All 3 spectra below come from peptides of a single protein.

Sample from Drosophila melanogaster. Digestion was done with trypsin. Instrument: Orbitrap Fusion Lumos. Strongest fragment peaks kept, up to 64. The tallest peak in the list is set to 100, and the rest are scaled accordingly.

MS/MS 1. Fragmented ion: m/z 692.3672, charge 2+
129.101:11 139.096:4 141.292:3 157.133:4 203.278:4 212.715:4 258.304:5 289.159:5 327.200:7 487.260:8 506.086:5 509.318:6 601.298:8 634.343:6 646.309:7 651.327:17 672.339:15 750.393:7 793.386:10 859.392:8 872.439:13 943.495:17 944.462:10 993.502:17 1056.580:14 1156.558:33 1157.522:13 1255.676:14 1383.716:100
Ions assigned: 289.159 (y2), 646.309 (y5), 793.386 (y6), 993.502 (y8), 1156.558 (y9), 1383.716 (p)
Possible peptides:
1) KVYSLFLDENR (confidence 99%)
Likely interfering peptide: LAAALASLANPQSR, 2+, precursor 691.89. Ions: 327.200 (b4), 487.260 (y4), 672.339 (y6), 943.495 (y9), 1056.580 (y10)

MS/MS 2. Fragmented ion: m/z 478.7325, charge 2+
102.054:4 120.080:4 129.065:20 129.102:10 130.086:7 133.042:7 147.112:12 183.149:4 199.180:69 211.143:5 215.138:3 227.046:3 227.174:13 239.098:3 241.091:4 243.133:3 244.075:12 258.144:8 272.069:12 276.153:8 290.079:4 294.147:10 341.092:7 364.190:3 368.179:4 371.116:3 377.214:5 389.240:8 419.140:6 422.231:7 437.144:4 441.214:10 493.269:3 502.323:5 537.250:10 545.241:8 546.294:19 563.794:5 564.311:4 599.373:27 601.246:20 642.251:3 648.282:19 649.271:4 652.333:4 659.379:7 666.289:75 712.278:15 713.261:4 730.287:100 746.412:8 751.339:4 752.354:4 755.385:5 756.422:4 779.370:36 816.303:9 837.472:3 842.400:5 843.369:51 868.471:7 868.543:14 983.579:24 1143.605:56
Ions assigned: 102.054 (imm(E)), 120.080 (imm(F)), 129.102 (y1-H2O), 130.086 (y1-NH3), 133.042 (imm(C(cam))), 147.112 (y1), 199.180 (a2), 227.174 (b2), 294.147 (y2), 377.214 (y3-CH4SO), 437.144 (int(EC[Carbamidomethyl]F)), 441.214 (y3), 537.250 (y4-CH4SO), 601.246 (y4), 666.289 (y5-CH4SO), 712.278 (y5-H2O), 713.261 (y5-NH3), 730.287 (y5), 779.370 (y6-CH4SO), 843.369 (y6)
Possible peptides:
1) IIEC[Carbamidomethyl]FM[Oxidation]K (confidence 99%)

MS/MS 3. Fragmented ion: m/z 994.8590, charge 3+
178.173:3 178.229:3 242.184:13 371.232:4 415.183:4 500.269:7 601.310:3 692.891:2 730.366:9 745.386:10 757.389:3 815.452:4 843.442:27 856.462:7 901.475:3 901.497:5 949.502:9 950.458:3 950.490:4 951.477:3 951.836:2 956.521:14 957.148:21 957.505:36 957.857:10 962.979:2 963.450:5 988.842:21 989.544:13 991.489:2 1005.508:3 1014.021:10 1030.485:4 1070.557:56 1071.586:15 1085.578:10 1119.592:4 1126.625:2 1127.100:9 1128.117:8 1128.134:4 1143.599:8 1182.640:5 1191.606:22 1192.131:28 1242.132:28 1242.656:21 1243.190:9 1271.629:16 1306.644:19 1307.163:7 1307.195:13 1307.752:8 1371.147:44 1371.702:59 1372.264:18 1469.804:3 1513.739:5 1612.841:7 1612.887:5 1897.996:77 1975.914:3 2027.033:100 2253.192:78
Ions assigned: 242.184 (b2), 371.232 (b3), 415.183 (int(EGEV)), 500.269 (b4), 601.310 (b5), 692.891 (y13++), 730.366 (b6), 745.386 (y8), 757.389 (y14++), 815.452 (a7), 843.442 (b7), 856.462 (b15++), 901.475 (y9), 949.502 (y18++), 956.521 (b8), 988.842 (p-H2O+++), 1005.508 (y19-NH3++), 1014.021 (y19++), 1070.557 (y20++), 1085.578 (b9), 1119.592 (b19++), 1127.100 (y21++), 1143.599 (y11), 1182.640 (y22-H2O++), 1191.606 (y22++), 1242.132 (y23++), 1271.629 (b11), 1306.644 (y24++), 1612.887 (y15), 1897.996 (y18), 2027.033 (y19), 2253.192 (y21)
Possible peptides:
1) IKEETEIIEGEVVEIQIERPASGTGQK (confidence 99%)

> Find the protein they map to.
RuvB-like helicase 2 (rept, Q9V3K3).

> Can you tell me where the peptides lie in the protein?
IKEETEIIEGEVVEIQIERPASGTGQK (127-153), IIECFMK (174-180), KVYSLFLDENR (424-434).

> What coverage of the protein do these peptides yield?
Covered: 45 of 481 residues = 9%.